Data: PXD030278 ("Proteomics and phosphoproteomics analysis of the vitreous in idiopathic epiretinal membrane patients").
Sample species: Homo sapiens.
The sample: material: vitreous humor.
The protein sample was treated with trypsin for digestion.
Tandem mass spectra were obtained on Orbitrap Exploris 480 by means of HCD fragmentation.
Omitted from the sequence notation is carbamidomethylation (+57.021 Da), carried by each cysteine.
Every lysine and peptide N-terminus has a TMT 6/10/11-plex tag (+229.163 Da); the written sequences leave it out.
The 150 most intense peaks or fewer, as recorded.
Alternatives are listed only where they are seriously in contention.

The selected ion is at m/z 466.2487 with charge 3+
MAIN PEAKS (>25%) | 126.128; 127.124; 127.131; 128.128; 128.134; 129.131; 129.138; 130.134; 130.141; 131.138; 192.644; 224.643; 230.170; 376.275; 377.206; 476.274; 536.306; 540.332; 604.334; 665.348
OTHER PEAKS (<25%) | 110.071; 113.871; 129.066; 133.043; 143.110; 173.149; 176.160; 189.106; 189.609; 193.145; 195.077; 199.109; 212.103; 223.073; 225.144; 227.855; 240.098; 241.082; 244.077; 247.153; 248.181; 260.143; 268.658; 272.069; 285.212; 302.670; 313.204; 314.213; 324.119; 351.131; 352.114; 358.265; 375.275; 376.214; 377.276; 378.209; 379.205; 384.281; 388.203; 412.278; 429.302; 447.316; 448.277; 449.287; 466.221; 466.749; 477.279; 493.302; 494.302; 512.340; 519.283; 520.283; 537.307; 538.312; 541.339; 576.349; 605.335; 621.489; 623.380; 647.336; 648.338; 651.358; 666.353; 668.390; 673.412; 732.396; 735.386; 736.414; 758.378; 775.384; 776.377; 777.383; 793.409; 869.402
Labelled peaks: 376.275 y1 +K; 536.306 y2 +C; 268.658 y2^2+; 665.348 y3 +E; 793.409 y4 +Q; 377.206 b1 +M[Oxidation]; 476.274 b2 +V; 604.334 b3 +Q; 732.396 b4 +Q; 358.265 y1-H2O; 519.283 y2-NH3; 260.143 y2-NH3^2+; 647.336 y3-H2O; 776.377 y4-NH3; 388.203 y4-H2O^2+; 412.278 b2-CH4SO; 540.332 b3-CH4SO; 668.390 b4-CH4SO; 448.277 a2; 133.043 imm(C(cam)); 230.170 cleaved tag; 126.128 tag reporter; 127.124 tag reporter; 127.131 tag reporter; 128.128 tag reporter; 128.134 tag reporter; 129.131 tag reporter; 129.138 tag reporter; 130.134 tag reporter; 130.141 tag reporter; 131.138 tag reporter; 377.276 y1 iso1; 378.209 b1 iso1; 477.279 b2 iso1; 520.283 y2-NH3 iso1; 537.307 y2 iso1; 538.312 y2 iso2; 541.339 b3-CH4SO iso1; 605.335 b3 iso1; 648.338 y3-H2O iso1; 666.353 y3 iso1; 777.383 y4-NH3 iso1
Possible peptides: {"M[Oxidation]VQQECK": 0.99}
PTMs: oxidation on M1 | Formula: C52[13C]8H103N13[15N]2O18S2 | Error: -1.0 ppm | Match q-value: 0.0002 | Protein: Afamin (AFM, P43652) | Measured neutral mass: 1395.724 Da | Residues the ladder does not order: none